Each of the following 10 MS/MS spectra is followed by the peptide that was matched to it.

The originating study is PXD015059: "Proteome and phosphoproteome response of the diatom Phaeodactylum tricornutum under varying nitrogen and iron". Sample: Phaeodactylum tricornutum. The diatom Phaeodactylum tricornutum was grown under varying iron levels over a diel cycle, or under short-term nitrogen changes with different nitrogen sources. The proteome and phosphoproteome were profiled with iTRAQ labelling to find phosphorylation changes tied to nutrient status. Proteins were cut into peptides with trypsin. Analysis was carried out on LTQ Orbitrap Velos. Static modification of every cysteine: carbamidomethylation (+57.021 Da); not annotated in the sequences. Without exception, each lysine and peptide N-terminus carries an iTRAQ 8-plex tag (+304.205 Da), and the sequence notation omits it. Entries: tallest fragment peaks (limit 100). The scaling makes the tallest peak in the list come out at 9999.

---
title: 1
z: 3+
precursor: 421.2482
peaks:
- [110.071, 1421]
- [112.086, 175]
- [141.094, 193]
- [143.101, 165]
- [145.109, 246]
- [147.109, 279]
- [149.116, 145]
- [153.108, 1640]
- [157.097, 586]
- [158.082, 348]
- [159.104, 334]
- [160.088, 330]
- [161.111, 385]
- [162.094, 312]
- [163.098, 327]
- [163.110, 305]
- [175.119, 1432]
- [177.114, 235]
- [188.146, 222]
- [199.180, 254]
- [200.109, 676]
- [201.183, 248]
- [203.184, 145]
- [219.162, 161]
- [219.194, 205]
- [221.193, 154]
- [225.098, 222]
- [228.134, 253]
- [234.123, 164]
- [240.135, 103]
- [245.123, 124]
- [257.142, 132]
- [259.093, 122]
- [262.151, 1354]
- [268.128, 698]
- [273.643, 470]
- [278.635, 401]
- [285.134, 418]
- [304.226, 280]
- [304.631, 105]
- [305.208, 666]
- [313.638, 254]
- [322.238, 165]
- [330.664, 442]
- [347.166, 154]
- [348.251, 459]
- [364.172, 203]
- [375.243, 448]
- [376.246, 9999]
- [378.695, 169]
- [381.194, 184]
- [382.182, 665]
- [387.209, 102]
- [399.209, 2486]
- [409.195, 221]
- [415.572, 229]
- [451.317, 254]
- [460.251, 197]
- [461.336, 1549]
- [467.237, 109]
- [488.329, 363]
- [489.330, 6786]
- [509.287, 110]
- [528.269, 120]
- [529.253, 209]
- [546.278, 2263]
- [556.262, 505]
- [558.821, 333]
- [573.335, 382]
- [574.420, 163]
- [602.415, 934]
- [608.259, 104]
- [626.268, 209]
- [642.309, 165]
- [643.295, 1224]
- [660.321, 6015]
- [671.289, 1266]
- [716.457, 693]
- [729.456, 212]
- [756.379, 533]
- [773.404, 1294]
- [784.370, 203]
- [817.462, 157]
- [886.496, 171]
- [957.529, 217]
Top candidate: ALINFHSR (0.99)
Molecular formula: C50[13C]7H92N17[15N]O14; Cleavages seen: 7 of 7
Peak annotations:
175.119  y1
262.151  y2
399.209  y3
200.109  y3^2+
546.278  y4
273.643  y4^2+
660.321  y5
330.664  y5^2+
773.404  y6
387.209  y6^2+
886.496  y7
376.246  b1
489.330  b2
602.415  b3
716.457  b4
245.123  y2-NH3
381.194  y3-H2O
382.182  y3-NH3
528.269  y4-H2O
529.253  y4-NH3
642.309  y5-H2O
643.295  y5-NH3
756.379  y6-NH3
378.695  y6-NH3^2+
348.251  a1
461.336  a2
574.420  a3
415.572  precursor-NH3^3+
225.098  int. HS
228.134  int. IN
257.142  int. FH-CO
285.134  int. FH
110.071  imm H
112.086  imm R-NH3

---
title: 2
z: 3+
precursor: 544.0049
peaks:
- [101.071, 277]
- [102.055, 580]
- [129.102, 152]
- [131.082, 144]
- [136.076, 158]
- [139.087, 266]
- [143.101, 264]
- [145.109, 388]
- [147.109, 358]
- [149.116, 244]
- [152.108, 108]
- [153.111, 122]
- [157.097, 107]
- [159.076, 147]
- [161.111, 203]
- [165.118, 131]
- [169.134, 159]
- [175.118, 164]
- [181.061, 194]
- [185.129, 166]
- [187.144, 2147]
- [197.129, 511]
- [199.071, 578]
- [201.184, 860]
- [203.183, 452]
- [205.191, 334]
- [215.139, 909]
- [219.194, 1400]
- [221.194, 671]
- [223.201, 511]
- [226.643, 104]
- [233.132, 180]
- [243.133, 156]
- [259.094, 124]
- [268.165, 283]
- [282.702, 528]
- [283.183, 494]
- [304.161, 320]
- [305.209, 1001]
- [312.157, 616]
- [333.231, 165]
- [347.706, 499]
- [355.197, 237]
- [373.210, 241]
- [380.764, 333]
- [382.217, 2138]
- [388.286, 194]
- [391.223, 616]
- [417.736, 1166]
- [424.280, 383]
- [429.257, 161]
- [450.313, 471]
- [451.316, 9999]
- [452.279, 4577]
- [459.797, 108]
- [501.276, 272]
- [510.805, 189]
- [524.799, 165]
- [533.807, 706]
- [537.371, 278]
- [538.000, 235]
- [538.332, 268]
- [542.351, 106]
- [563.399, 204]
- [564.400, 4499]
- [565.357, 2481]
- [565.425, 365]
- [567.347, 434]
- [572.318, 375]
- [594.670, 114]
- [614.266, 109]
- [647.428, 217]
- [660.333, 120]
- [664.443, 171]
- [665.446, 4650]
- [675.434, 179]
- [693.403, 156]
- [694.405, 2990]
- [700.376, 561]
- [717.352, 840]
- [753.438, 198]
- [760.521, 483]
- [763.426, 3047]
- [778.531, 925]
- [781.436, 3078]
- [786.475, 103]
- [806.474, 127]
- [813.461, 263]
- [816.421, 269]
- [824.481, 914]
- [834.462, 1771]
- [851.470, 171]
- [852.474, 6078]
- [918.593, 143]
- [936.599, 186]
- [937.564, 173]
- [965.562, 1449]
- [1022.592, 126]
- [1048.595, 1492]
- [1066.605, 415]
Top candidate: FLESALTIK (0.99)
Molecular formula: C62[13C]14H128N16[15N]2O20; Cleavages seen: 8 of 8
Peak annotations:
451.316  y1
564.400  y2
282.702  y2^2+
665.446  y3
333.231  y3^2+
778.531  y4
936.599  y6
452.279  b1
565.357  b2
694.405  b3
781.436  b4
852.474  b5
965.562  b6
1066.605  b7
760.521  y4-H2O
380.764  y4-H2O^2+
918.593  y6-H2O
459.797  y6-H2O^2+
763.426  b4-H2O
834.462  b5-H2O
1048.595  b7-H2O
424.280  a1
537.371  a2
753.438  a4
824.481  a5
937.564  a6
538.000  precursor-H2O^3+
538.332  precursor-NH3^3+
131.082  int. SA-CO
159.076  int. SA
185.129  int. AL
187.144  int. LT-CO
197.129  int. LT-H2O
215.139  int. LT
243.133  int. LE
102.055  imm E
305.209  whole tag

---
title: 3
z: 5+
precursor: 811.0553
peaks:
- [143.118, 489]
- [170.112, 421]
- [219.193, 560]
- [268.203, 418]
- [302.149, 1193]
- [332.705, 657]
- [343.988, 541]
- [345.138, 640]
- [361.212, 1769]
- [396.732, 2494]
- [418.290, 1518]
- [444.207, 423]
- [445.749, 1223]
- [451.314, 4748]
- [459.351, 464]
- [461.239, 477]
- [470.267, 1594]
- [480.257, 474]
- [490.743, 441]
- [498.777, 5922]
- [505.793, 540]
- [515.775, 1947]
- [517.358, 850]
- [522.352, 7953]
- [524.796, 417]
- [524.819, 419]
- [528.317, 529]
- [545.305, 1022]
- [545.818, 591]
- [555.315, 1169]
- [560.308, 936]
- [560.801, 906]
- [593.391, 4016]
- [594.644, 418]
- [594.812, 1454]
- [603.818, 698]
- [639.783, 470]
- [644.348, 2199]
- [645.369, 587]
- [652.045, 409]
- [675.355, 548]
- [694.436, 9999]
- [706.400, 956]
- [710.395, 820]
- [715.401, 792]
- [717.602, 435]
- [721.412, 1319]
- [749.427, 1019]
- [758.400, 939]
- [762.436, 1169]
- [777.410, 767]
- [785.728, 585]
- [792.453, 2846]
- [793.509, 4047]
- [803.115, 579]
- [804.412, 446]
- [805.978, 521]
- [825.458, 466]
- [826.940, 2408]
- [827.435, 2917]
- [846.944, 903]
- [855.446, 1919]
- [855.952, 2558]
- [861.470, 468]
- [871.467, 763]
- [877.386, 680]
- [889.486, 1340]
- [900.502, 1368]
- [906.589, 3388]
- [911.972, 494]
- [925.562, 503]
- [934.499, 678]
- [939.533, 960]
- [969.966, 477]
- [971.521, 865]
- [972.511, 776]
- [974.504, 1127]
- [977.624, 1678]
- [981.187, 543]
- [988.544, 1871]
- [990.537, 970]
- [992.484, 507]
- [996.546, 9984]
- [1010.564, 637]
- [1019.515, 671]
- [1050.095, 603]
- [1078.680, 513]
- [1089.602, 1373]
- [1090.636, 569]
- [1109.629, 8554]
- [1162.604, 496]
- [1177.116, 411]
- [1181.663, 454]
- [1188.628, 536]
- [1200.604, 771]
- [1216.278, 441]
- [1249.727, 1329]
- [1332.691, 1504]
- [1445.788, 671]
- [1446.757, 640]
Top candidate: IVM[Oxidation]GAFGLPFGLIM[Oxidation]TLVTGGELFTGNTALVTAAK (0.99)
Molecular formula: C172[13C]14H304N42[15N]2O51S2; Cleavages seen: 18 of 33
Peak annotations:
451.314  y1
522.352  y2
593.391  y3
694.436  y4
793.509  y5
906.589  y6
977.624  y7
1078.680  y8
1249.727  y10
749.427  y12^2+
805.978  y13^2+
418.290  b1
517.358  b2
721.412  b4
792.453  b5
939.533  b6
996.546  b7
1109.629  b8
861.470  y14-H2O^2+
302.149  int. PFG
345.138  int. TGGE
461.239  int. M[Oxidation]TLV
528.317  int. PFGLI

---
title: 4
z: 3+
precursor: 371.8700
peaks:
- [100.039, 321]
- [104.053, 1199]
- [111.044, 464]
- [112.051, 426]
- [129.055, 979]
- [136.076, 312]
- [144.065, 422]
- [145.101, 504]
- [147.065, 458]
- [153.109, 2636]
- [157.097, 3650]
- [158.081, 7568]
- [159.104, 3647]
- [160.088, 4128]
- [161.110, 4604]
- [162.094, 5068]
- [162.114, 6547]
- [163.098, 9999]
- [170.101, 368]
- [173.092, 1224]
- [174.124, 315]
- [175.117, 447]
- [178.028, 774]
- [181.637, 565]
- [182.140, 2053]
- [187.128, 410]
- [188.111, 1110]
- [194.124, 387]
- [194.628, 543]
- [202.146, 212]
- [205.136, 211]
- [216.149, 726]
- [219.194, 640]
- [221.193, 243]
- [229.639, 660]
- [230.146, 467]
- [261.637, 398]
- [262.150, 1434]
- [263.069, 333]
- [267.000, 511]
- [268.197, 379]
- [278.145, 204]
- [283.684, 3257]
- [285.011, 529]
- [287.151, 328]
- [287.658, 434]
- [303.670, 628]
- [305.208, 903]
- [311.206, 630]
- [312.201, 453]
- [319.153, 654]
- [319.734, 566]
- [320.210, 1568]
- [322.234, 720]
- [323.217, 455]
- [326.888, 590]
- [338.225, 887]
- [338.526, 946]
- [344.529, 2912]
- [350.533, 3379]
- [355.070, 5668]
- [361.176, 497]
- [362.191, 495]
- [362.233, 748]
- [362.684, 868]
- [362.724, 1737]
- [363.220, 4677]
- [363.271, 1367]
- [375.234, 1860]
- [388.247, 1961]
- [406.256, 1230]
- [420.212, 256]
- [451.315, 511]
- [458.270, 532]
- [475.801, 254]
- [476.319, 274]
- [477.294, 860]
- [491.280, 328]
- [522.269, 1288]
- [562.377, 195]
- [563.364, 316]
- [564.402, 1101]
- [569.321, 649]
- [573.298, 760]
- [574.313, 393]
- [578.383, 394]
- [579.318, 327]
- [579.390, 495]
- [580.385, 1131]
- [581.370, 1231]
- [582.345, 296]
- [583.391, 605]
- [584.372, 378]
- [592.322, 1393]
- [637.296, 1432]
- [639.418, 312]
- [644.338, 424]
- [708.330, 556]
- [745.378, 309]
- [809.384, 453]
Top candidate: TADM[Oxidation]LSR (0.90)
Molecular formula: C38[13C]7H80N13[15N]O16S; Cleavages seen: 6 of 6
Peak annotations:
175.117  y1
262.150  y2
375.234  y3
522.269  y4
261.637  y4^2+
637.296  y5
319.153  y5^2+
708.330  y6
406.256  b1
477.294  b2
592.322  b3
458.270  y4-CH4SO
229.639  y4-CH4SO^2+
573.298  y5-CH4SO
287.151  y5-CH4SO^2+
644.338  y6-CH4SO
574.313  b3-H2O
350.533  precursor-CH4SO^3+
104.053  imm M

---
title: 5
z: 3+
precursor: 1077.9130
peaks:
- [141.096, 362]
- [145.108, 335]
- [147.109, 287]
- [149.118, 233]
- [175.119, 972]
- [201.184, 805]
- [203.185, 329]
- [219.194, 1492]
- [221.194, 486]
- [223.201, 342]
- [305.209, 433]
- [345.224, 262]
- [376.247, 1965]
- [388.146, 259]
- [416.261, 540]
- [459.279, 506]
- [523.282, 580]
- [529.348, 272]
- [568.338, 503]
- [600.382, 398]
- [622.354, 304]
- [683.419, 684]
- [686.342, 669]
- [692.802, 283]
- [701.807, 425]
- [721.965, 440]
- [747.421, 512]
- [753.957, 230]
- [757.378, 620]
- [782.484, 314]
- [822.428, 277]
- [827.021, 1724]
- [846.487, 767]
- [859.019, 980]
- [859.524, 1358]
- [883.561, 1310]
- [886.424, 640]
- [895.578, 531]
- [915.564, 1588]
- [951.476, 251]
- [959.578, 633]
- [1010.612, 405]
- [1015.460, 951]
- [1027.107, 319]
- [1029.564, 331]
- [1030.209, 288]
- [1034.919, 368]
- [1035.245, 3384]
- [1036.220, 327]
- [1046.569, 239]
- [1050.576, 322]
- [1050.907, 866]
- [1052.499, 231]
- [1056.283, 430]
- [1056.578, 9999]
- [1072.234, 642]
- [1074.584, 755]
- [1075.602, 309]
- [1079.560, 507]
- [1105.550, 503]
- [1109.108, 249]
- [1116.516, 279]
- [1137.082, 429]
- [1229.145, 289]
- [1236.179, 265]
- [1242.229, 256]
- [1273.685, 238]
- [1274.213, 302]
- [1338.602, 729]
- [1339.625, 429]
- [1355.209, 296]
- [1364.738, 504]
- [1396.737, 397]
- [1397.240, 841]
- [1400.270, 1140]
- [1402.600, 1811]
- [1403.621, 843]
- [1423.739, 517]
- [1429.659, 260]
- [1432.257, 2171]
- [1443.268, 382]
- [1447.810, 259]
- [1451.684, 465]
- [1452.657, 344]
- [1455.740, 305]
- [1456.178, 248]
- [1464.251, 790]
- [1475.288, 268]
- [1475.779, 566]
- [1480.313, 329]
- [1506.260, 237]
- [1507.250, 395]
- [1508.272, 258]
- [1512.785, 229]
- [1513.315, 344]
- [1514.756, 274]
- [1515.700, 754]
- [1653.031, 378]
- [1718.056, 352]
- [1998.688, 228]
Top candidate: AM[Oxidation]YAEETGNDLPIKDIVM[Oxidation]ALAAVR (0.99)
Molecular formula: C127[13C]14H235N35[15N]2O44S2; Cleavages seen: 19 of 23
Peak annotations:
175.119  y1
345.224  y3
416.261  y4
529.348  y5
600.382  y6
747.421  y7
846.487  y8
959.578  y9
1074.584  y10
753.957  y11^2+
859.019  y13^2+
915.564  y14^2+
1273.685  y21^2+
1355.209  y22^2+
376.247  b1
523.282  b2
686.342  b3
757.378  b4
886.424  b5
1015.460  b6
1116.516  b7
1402.600  b10
1515.700  b11
1079.560  b14^2+
1137.082  b15^2+
683.419  y7-CH4SO
782.484  y8-CH4SO
1056.578  y10-H2O
1653.031  y13-CH4SO
827.021  y13-CH4SO^2+
883.561  y14-CH4SO^2+
822.428  b5-CH4SO
951.476  b6-CH4SO
1338.602  b10-CH4SO
1451.684  b11-CH4SO
1072.234  precursor-NH3^3+
388.146  int. TGND
859.524  y13^2+ isotope

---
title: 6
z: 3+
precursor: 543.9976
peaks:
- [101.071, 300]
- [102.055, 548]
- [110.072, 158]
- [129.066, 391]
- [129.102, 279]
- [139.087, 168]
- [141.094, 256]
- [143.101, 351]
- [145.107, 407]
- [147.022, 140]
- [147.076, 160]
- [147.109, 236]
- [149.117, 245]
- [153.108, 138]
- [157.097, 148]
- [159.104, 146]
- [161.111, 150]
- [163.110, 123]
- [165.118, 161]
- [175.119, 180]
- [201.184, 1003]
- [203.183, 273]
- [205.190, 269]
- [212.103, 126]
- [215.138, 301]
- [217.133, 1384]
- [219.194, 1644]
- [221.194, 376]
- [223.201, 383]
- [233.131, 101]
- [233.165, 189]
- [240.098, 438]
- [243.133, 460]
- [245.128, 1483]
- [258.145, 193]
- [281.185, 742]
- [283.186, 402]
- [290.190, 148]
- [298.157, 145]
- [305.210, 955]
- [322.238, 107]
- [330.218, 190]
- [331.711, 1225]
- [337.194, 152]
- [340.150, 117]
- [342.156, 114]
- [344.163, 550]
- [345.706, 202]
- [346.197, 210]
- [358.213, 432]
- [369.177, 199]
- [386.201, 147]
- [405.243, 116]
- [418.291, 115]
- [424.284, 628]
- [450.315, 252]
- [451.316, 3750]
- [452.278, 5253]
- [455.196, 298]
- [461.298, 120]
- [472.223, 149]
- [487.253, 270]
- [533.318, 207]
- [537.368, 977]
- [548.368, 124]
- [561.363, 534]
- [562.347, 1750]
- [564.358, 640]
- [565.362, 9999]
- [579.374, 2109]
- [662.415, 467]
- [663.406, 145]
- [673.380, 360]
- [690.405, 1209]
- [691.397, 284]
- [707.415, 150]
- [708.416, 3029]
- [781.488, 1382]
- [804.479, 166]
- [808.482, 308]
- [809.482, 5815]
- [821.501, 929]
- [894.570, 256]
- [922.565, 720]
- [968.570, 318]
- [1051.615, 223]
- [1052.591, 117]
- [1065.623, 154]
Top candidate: FLPFIEQK (0.99)
Molecular formula: C65[13C]14H124N16[15N]2O18; Cleavages seen: 7 of 7
Peak annotations:
451.316  y1
579.374  y2
290.190  y2^2+
708.416  y3
821.501  y4
968.570  y5
1065.623  y6
533.318  y6^2+
452.278  b1
565.362  b2
662.415  b3
809.482  b4
922.565  b5
1051.615  b6
561.363  y2-H2O
562.347  y2-NH3
690.405  y3-H2O
345.706  y3-H2O^2+
346.197  y3-NH3^2+
804.479  y4-NH3
424.284  a1
537.368  a2
781.488  a4
894.570  a5
215.138  int. IE-CO
217.133  int. PF-CO
243.133  int. IE
245.128  int. PF
358.213  int. LPF
487.253  int. PFIE
101.071  imm Q
102.055  imm E
305.210  whole tag

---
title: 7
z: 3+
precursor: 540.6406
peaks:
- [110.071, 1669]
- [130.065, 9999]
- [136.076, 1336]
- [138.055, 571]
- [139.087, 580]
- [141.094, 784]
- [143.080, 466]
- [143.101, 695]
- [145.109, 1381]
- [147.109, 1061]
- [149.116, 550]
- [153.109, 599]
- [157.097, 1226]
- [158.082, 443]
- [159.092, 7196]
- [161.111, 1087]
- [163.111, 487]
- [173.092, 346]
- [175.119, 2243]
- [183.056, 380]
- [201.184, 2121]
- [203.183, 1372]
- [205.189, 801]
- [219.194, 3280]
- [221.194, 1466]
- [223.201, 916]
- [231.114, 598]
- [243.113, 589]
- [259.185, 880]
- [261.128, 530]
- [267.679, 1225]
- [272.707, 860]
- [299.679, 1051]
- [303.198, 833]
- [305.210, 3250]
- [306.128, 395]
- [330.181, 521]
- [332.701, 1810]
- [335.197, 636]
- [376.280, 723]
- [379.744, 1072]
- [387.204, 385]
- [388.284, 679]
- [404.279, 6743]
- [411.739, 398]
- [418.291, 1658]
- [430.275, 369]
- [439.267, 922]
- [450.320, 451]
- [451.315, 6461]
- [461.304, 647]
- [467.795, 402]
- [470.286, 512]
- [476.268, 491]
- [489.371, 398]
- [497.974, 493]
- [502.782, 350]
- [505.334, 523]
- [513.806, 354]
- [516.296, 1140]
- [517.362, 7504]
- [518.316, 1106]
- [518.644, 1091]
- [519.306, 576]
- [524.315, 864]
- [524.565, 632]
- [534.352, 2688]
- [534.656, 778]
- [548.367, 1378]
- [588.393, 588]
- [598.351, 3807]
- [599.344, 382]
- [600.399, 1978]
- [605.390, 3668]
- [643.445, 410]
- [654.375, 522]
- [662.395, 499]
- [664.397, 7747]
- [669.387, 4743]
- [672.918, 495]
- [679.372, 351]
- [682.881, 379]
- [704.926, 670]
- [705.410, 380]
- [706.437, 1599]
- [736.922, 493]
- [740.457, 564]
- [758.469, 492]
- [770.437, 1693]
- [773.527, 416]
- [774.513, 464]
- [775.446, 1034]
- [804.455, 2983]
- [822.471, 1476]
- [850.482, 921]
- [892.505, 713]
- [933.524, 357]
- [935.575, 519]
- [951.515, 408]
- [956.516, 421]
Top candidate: VLM[Oxidation]WTAM[Oxidation]K (0.99)
Molecular formula: C59[13C]14H122N16[15N]2O18S2; Cleavages seen: 7 of 7
Peak annotations:
451.315  y1
598.351  y2
299.679  y2^2+
669.387  y3
335.197  y3^2+
770.437  y4
956.516  y5
404.279  b1
517.362  b2
664.397  b3
850.482  b4
951.515  b5
534.352  y2-CH4SO
267.679  y2-CH4SO^2+
605.390  y3-CH4SO
303.198  y3-CH4SO^2+
706.437  y4-CH4SO
600.399  b3-CH4SO
376.280  a1
489.371  a2
519.306  precursor-CH4SO^3+
159.092  imm W
305.210  whole tag

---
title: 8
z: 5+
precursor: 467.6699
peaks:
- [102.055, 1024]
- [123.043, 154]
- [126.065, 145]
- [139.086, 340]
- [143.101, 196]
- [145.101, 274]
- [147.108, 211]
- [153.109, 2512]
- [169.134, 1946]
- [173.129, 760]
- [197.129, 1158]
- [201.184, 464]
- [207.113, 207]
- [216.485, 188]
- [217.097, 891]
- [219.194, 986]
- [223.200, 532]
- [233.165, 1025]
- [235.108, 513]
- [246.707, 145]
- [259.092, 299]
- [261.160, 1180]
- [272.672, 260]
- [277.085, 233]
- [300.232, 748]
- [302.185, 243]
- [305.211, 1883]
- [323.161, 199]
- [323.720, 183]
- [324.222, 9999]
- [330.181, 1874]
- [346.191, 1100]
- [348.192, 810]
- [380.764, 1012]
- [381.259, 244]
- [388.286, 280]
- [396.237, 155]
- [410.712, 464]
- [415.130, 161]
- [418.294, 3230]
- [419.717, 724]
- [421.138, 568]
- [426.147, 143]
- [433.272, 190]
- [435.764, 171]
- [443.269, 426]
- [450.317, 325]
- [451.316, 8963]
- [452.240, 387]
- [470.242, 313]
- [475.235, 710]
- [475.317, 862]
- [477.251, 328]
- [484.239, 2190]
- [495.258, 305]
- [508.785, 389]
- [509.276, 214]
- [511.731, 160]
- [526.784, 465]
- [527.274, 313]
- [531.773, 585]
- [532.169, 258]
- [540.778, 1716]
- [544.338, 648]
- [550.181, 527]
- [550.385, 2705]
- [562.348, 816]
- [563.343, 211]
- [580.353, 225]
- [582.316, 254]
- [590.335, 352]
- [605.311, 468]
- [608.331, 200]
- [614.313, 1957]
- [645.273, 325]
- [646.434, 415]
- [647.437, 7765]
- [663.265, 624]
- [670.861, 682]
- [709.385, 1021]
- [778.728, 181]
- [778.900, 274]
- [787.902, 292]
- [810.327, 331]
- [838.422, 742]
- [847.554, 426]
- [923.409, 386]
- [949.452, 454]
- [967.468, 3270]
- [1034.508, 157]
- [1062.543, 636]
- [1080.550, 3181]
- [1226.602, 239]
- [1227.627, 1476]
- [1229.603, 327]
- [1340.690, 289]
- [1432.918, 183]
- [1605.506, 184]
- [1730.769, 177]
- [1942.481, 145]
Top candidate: IGSM[Oxidation]EEIFLFSLPVK (0.99)
Molecular formula: C95[13C]14H176N22[15N]2O29S; Cleavages seen: 13 of 14
Peak annotations:
451.316  y1
550.385  y2
647.437  y3
324.222  y3^2+
380.764  y4^2+
847.554  y5
418.294  b1
475.317  b2
562.348  b3
709.385  b4
838.422  b5
967.468  b6
1080.550  b7
1227.627  b8
544.338  b3-H2O
949.452  b6-H2O
1062.543  b7-H2O
169.134  int. PV-CO
197.129  int. PV
207.113  int. FS-CO
217.097  int. FS-H2O
233.165  int. IF-CO
235.108  int. FS
259.092  int. EE
261.160  int. IF
277.085  int. M[Oxidation]E
330.181  int. LFS-H2O
348.192  int. LFS
421.138  int. GSM[Oxidation]E
495.258  int. FLFS
102.055  imm E
305.211  whole tag

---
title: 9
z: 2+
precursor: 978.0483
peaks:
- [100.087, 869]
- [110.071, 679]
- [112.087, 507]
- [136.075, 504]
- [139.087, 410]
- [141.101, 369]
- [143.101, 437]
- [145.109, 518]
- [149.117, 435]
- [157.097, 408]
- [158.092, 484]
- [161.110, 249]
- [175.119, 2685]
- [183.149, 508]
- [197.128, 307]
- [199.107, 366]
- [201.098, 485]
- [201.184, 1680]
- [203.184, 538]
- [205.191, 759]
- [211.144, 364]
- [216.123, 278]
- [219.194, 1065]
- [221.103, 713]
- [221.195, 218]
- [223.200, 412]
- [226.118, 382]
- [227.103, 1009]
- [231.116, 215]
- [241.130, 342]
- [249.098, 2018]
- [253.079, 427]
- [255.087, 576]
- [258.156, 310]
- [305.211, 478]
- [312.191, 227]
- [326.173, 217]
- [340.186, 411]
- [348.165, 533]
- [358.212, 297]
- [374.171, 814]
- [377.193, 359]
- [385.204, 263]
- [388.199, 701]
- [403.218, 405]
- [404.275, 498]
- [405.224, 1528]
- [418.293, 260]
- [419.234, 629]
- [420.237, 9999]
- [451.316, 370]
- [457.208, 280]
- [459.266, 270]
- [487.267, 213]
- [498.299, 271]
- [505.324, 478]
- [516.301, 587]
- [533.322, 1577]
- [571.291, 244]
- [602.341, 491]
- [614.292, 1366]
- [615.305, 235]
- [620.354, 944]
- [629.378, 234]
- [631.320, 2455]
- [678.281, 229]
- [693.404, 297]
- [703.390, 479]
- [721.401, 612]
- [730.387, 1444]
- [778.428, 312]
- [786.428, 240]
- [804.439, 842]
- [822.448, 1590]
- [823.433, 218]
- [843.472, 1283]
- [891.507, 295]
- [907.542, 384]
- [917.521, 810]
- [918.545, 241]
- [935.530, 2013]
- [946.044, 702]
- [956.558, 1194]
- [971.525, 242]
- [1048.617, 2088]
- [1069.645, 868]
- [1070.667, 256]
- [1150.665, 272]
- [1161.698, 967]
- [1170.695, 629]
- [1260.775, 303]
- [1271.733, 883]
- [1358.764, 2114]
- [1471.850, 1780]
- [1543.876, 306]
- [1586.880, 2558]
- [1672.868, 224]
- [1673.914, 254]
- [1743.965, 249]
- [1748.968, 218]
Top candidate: DISTTLLIVPEFM[Oxidation]R (0.99)
Molecular formula: C81[13C]7H147N20[15N]O26S; Cleavages seen: 10 of 13
Peak annotations:
175.119  y1
420.237  b1
533.322  b2
620.354  b3
721.401  b4
822.448  b5
935.530  b6
1048.617  b7
1161.698  b8
1260.775  b9
158.092  y1-NH3
258.156  y2-CH4SO
405.224  y3-CH4SO
631.320  y5-CH4SO
730.387  y6-CH4SO
843.472  y7-CH4SO
956.558  y8-CH4SO
1271.733  y11-CH4SO
1358.764  y12-CH4SO
1471.850  y13-CH4SO
602.341  b3-H2O
703.390  b4-H2O
804.439  b5-H2O
917.521  b6-H2O
505.324  a2
693.404  a4
907.542  a6
946.044  precursor-CH4SO^2+
374.171  int. PEF
403.218  int. ISTT
112.087  imm R-NH3
305.211  whole tag

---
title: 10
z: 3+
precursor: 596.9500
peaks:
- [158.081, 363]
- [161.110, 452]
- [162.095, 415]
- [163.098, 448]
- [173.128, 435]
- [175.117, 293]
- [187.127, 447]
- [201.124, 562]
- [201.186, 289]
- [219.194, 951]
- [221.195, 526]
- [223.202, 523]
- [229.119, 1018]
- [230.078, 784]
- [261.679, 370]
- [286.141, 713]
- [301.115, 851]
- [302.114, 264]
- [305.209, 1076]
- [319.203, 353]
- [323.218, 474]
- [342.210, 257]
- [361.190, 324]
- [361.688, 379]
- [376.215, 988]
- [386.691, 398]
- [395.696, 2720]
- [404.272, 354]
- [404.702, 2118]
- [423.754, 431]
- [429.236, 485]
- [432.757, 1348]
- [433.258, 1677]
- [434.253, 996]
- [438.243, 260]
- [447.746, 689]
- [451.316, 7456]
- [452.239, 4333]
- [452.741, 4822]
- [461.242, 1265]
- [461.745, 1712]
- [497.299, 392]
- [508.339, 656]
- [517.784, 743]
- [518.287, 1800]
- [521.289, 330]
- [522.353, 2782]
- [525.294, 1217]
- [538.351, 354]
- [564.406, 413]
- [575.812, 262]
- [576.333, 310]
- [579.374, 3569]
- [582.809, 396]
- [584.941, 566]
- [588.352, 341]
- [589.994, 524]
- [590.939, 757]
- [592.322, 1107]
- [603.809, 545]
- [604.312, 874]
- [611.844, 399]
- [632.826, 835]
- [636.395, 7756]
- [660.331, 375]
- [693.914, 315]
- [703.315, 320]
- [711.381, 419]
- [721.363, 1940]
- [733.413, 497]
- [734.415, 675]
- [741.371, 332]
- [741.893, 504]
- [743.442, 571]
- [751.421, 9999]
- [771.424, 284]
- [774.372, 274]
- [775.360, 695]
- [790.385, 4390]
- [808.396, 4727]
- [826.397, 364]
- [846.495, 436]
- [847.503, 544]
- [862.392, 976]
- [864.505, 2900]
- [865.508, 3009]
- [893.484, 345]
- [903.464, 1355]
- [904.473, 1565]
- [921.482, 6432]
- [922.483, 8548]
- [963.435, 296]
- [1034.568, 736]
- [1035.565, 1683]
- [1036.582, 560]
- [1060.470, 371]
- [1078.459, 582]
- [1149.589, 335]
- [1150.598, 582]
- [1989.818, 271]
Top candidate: GYWDTSDENIER (0.90)
Molecular formula: C70[13C]7H113N20[15N]O28; Cleavages seen: 7 of 11
Peak annotations:
175.117  y1
660.331  y5
775.360  y6
862.392  y7
963.435  y8
1078.459  y9
525.294  b2
711.381  b3
826.397  b4
1060.470  y9-H2O
808.396  b4-H2O
497.299  a2
590.939  precursor-H2O^3+
305.209  whole tag